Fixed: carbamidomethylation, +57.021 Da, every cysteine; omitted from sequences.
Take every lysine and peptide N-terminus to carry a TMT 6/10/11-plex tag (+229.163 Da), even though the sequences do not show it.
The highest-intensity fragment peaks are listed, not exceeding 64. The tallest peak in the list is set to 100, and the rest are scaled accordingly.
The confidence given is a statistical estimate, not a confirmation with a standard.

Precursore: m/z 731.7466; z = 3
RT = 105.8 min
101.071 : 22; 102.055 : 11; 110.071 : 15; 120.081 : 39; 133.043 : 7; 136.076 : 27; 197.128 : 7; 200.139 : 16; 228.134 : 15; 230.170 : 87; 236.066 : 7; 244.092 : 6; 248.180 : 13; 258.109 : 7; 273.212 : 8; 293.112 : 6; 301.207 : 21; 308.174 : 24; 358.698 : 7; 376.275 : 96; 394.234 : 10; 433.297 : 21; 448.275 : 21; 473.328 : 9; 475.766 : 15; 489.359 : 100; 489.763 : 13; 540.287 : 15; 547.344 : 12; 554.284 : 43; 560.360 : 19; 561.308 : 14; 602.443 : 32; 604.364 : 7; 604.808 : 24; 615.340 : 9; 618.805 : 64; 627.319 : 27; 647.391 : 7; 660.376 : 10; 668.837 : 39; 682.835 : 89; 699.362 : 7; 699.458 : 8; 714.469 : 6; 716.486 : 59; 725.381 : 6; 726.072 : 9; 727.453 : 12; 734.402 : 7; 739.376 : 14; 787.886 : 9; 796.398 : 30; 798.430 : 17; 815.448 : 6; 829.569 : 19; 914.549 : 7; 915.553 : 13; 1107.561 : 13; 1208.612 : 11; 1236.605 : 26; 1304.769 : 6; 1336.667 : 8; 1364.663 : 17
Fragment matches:
m/z 489.359: y2
m/z 376.275: y1
m/z 682.835: b9 2+
m/z 230.170: cleaved tag
m/z 618.805: b8 2+
m/z 716.486: y4
m/z 554.284: b7 2+
m/z 602.443: y3
m/z 796.398: b11 2+
m/z 136.076: immonium Y
m/z 1236.605: b8
m/z 308.174: b3 2+
m/z 101.071: immonium Q
m/z 829.569: y5
m/z 798.430: b5-NH3
m/z 1364.663: b9
m/z 200.139: internal-IN-CO
m/z 228.134: internal-IN
m/z 739.376: b10 2+
m/z 1107.561: b7
m/z 489.763: b6 2+
m/z 1208.612: a8
m/z 102.055: immonium E
m/z 787.886: b11-NH3 2+
m/z 726.072: precursor-NH3 3+
m/z 615.340: b3
m/z 1336.667: a9
m/z 699.458: y4-NH3
m/z 358.698: b4 2+
m/z 258.109: internal-EQ
m/z 699.362: b4-NH3
m/z 815.448: b5
m/z 293.112: internal-YE
Best match: NRDTVYEEQINILK, probability 99%
Molecular formula: C91[13C]8H163N23[15N]2O30; Theoretical neutral mass: 2192.2207 Da; Error: -1.2 ppm; Bond coverage: 11 of 13; Species: Mus musculus; Stretches of unproven order: N1-D3

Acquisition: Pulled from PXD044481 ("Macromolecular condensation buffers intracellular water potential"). This sample is of Mus musculus origin. Sample details: material: primary lung fibroblasts; tmt channels: control, hypoosmotic, hyperosmotic, low temperature, high temperature (duplicates) mixed in one run. The protease here was trypsin. Precursors were fragmented using HCD; instrument: Q Exactive.